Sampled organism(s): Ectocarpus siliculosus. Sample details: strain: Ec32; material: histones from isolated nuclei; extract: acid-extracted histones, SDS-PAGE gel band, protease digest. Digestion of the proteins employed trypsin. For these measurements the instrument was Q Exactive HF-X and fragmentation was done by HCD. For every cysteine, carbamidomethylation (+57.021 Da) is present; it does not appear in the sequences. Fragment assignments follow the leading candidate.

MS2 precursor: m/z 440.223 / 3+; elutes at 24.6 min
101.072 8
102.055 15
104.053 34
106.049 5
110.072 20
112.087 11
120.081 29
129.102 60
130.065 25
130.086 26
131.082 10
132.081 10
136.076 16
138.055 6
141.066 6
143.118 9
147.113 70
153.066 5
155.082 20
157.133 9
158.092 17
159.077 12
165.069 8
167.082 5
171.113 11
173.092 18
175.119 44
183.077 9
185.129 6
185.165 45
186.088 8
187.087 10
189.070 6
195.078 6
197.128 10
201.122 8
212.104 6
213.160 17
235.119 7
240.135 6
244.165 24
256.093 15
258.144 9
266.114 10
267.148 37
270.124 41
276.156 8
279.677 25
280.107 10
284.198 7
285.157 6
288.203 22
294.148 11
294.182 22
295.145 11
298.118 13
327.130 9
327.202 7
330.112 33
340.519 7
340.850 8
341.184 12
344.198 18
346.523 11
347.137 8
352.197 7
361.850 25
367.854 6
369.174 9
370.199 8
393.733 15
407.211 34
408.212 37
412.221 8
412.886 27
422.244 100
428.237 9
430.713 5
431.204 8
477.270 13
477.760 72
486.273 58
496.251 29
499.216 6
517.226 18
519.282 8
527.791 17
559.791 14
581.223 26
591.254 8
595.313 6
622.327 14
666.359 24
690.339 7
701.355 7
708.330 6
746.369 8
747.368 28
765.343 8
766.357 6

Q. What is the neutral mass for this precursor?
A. 1317.647 Da, calculated as (m/z − 1.00728) × 3.

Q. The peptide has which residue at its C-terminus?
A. Arginine (R)

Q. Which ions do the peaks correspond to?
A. 175.119 y1, 279.677 y5^2, 344.198 y6^2, 393.733 y7^2, 422.244 y8^2, 486.273 y9^2, 559.791 y10^2, 595.313 y11^2, 158.092 y1-NH3, 428.237 y4-NH3, 477.270 y9-H2O^2, 477.760 y9-NH3^2, 527.791 y10-CH4SO^2, 183.077 b2-H2O, 330.112 b3-H2O, 102.055 a1, 173.092 a2, 285.157 internal-QGV, 347.137 internal-AM[+15.9949]Q, 101.072 imm Q, 104.053 imm M, 112.087 imm R-NH3

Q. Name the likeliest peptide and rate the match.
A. EAM[+15.9949]QGVELGGRR
Probability correct: 99%

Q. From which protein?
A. Poly(A) binding protein, cytoplasmic 4-like (Esi_0018_0154, D7FNP3), residues 264 to 275.

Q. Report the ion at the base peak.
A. Ion: y8^2. m/z: 422.244. Corresponds to the last 8 residues (GVELGGRR), charge 2+.

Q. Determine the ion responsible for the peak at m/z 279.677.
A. The ion at m/z 279.677 is y5^2, corresponding to the last 5 residues (LGGRR), charge 2+.